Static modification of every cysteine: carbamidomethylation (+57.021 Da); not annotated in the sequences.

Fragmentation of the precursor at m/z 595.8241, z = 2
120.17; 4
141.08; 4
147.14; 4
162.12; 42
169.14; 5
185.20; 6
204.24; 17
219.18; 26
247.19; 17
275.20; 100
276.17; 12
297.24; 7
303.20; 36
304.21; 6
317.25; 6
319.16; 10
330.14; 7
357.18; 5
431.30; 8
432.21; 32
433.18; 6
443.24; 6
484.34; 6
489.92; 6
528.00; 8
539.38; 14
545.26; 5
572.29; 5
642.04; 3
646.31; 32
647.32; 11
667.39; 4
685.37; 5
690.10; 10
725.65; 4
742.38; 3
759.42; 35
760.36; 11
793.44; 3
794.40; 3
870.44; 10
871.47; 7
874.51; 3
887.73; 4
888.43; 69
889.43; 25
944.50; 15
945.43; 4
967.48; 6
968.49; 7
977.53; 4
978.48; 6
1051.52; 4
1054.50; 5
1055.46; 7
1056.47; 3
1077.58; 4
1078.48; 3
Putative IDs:
* (+26)-IYEISQNIGK (confidence 55%)
Precursor neutral mass: 1189.634 Da
Annotated peaks: 147.14 is y_1, 204.24 is y_2, 275.20 is a_2, 303.20 is b_2, 317.25 is y_3, 431.30 is y_4, 432.21 is b_3, 433.18 is b_3 M+1, 545.26 is b_4, 646.31 is y_6, 647.32 is y_6 M+1, 759.42 is y_7, 870.44 is y_8-H2O, 874.51 is b_7, 888.43 is y_8, 889.43 is y_8 M+1, 1051.52 is y_9

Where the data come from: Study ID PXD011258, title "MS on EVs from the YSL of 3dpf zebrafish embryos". Organism: Danio rerio. The sample: material: extracellular vesicles. The proteins were cleaved with trypsin. These are HCD spectra acquired on LTQ Orbitrap. Fragment m/z values are accurate only to about 0.5.